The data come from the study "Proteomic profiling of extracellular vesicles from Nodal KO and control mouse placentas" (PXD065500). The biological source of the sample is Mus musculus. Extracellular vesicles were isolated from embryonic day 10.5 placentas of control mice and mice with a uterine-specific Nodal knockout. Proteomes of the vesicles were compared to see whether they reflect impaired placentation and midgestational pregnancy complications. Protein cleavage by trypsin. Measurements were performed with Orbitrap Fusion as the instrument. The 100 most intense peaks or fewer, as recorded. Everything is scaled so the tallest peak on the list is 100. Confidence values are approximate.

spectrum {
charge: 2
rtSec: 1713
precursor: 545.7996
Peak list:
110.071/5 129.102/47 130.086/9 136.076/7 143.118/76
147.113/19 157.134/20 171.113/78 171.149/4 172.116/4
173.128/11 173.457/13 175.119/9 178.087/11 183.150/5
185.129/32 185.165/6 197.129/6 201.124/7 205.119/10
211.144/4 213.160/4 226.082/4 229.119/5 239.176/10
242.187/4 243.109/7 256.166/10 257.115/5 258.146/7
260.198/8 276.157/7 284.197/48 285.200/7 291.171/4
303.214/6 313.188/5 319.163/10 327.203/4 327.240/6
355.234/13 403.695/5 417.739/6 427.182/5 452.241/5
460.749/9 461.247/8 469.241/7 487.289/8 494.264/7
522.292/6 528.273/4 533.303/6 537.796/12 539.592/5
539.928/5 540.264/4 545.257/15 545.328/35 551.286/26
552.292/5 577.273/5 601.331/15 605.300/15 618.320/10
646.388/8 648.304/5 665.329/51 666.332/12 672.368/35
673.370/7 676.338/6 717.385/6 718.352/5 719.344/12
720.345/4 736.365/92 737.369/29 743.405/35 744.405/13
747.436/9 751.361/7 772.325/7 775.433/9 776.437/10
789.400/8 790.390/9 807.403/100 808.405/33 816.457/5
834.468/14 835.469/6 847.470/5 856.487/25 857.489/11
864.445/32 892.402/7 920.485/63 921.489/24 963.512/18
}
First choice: AVLAANGSM[Oxidation]LK
Est. probability: 99%
Matched intensity: 69%
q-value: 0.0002
Observed mass: 1089.585 Da
Order taken from the database: A1-V2, S8-M9
Ion assignments: 129.10 [y1-18], 130.09 [y1-17], 143.12 [a2], 147.11 [y1], 157.13 [internal LA-28], 171.11 [b2], 172.12 [b2 M+1], 185.13 [internal LA], 185.17 [internal VL-28], 213.16 [internal VL], 242.19 [y2-18], 243.11 [internal ANG], 256.17 [internal LAA], 260.20 [y2], 284.20 [b3], 285.20 [b3 M+1], 327.24 [a4], 355.23 [b4], 460.75 [y9^2+], 461.25 [y9^2+ M+1], 487.29 [y5-64], 494.26 [y4], 551.29 [y5], 552.29 [y5 M+1], 601.33 [y6-64], 648.30 [y6-17], 665.33 [y6], 666.33 [y6 M+1], 672.37 [y7-64], 673.37 [y7-64 M+1], 718.35 [y7-18], 719.34 [y7-17], 720.35 [y7-17 M+1], 736.37 [y7], 737.37 [y7 M+1], 743.41 [y8-64], 744.41 [y8-64 M+1], 789.40 [y8-18], 807.40 [y8], 808.41 [y8 M+1], 856.49 [y9-64], 857.49 [y9-64 M+1], 920.49 [y9], 921.49 [y9 M+1]
Probably co-isolated: KVINDFVEK (2+), giving 276.16 [y2], 522.29 [y4], 717.39 [b6], 751.36 [y6], 816.46 [b7], 864.45 [y7], 963.51 [y8]